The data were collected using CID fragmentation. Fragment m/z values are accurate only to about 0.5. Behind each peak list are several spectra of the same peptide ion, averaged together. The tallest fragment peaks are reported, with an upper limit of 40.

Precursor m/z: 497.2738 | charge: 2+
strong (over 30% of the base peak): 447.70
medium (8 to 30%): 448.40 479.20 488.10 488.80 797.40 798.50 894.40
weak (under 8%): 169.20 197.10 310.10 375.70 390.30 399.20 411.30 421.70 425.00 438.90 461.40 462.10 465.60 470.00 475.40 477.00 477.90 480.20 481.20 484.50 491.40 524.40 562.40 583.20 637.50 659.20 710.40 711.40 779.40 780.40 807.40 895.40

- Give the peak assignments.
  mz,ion
411.30,y3 +TYK
524.40,y4 +I
710.40,y5 +W
797.40,y6 +S
399.20,y6^2+
894.40,y7 +P
447.70,y7^2+
197.10,b2 +VP
779.40,y6-H2O
169.20,a2
488.10,parent-H2O^2+
711.40,y5 iso1
798.50,y6 iso1
895.40,y7 iso1

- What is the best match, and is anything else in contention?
  1. VPSWITYK	99%

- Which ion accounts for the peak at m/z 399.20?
  Peak m/z 399.20 -> y6^2+: the last 6 residues (SWITYK), charge 2+.